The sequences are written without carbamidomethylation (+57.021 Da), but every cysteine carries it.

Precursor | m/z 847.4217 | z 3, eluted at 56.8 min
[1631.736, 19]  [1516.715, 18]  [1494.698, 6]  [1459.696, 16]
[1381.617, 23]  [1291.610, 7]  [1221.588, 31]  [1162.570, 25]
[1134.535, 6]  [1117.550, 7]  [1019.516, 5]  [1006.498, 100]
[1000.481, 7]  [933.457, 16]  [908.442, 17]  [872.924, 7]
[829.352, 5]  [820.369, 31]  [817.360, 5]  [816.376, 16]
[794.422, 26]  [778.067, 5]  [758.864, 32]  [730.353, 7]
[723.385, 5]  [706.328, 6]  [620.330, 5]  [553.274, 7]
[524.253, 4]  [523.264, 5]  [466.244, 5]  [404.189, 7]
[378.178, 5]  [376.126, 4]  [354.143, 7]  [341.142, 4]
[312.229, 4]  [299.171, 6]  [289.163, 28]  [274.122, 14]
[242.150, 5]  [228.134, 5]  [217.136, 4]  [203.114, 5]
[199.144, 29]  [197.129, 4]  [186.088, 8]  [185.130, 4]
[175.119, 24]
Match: GAGQGGLALAIDGPAETQINCK[+14.0157]DNR, moderate, 75% / GAGQGGLALAIDGPAETQINCKD[+14.0157]NR, very weak, 15%
Source protein: Uncharacterized protein (DPMN_118122, A0A9D4JN80); Protein positions: 2611-2635; Species: Dreissena polymorpha
Marked peaks, taking the likeliest candidate: 175.119 y1, 289.163 y2, 404.189 y3, 706.328 y5, 820.369 y6, 933.457 y7, 1162.570 y9, 1291.610 y10, 1459.696 y12, 730.353 y12++, 1516.715 y13, 758.864 y13++, 1631.736 y14, 816.376 y14++, 872.924 y15++, 908.442 y16++, 1000.481 y18++, 186.088 b3, 354.143 b5-NH3, 523.264 b7-H2O, 524.253 b7-NH3, 1117.550 b23-H2O++, 185.130 int LA, 228.134 int IN, 242.150 int QI, 299.171 int GGLA

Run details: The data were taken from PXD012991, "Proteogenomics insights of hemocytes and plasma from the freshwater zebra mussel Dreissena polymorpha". Source species: Dreissena polymorpha. The peptides come from proteins digested with trypsin. The data come from Q Exactive.